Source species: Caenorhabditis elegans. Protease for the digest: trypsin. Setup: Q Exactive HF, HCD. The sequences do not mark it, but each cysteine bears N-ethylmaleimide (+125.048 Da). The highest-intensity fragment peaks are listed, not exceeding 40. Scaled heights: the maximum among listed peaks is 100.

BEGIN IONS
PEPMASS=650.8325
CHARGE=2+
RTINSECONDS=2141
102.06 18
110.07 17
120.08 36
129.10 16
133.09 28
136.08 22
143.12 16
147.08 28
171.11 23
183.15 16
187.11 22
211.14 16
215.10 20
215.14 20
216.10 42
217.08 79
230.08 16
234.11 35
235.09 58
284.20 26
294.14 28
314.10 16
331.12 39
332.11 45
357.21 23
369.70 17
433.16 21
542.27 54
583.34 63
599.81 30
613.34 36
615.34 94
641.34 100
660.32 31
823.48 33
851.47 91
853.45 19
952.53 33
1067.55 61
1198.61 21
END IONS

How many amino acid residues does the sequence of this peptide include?
Residues: 12.

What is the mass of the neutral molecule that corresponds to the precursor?
1299.650 Da, found by subtracting 1.00728 from the m/z and multiplying the difference by 2.

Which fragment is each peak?
y2 at 234.11 | y6 at 660.32 | b2 at 215.10 | b5 at 542.27 | b6 at 641.34 | b7(2+) at 369.70 | b8 at 851.47 | b9 at 952.53 | b10 at 1067.55 | y1-18 at 102.06 | y2-18 at 216.10 | y2-17 at 217.08 | y3-18 at 331.12 | y3-17 at 332.11 | y4-17 at 433.16 | a2 at 187.11 | a6 at 613.34 | a8 at 823.48 | int(PI-28) at 183.15 | int(PI) at 211.14 | int(IT) at 215.14 | int(DN) at 230.08

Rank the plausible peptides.
VDGNRVPITDNT
Posterior probability: 90%
Runners-up: nothing close

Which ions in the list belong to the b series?
b2, b5, b6, b7, b8, b9 and b10.

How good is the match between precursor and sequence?
The mass error is +6.6 ppm, as the calculated m/z is 650.8282.